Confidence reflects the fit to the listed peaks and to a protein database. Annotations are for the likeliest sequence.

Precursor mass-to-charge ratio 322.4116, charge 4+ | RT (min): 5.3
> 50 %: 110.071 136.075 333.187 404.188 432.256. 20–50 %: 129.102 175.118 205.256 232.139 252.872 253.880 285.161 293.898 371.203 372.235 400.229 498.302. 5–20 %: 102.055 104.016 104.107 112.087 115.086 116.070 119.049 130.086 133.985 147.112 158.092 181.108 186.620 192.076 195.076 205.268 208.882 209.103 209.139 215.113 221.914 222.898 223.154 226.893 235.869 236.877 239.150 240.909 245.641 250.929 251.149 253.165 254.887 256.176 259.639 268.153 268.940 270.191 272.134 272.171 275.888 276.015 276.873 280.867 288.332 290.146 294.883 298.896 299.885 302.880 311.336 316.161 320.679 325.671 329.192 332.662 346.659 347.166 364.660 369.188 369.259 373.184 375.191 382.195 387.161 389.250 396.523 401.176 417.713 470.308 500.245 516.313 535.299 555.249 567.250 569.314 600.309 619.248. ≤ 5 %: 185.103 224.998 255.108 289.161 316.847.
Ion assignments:
  102.055 imm. E
  110.071 imm. H
  112.087 imm. R-NH3
  158.092 y(1)-NH3
  175.118 y(1)
  215.113 y(2)-NH3
  232.139 y(2)
  239.150 b(2)-NH3
  256.176 b(2)
  285.161 y(5) 2+
  316.161 y(3)-NH3
  320.679 y(6) 2+
  333.187 y(3)
  371.203 b(3)
  396.523 y(10) 3+
  401.176 int RDE
  432.256 y(4)
  500.245 b(4)
  569.314 y(5)
Possible sequences:
1) VRDEM[Oxidation]AHVTGR [99%]
Molecular formula: C51H87N19O18S; Monoisotopic mass: 1285.6197 Da; Error: -1.9 ppm; Matched intensity: 30%; Organism: Mus musculus; Precursor neutral mass: 1285.617 Da; Residues the ladder does not order: none

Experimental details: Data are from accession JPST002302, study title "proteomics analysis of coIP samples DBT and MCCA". Species: Mus musculus. Sample conditions: genotype: wild type; treatment: IgG control pull-down. The peptides result from digestion with trypsin. Fragmentation: HCD; instrument: Q Exactive.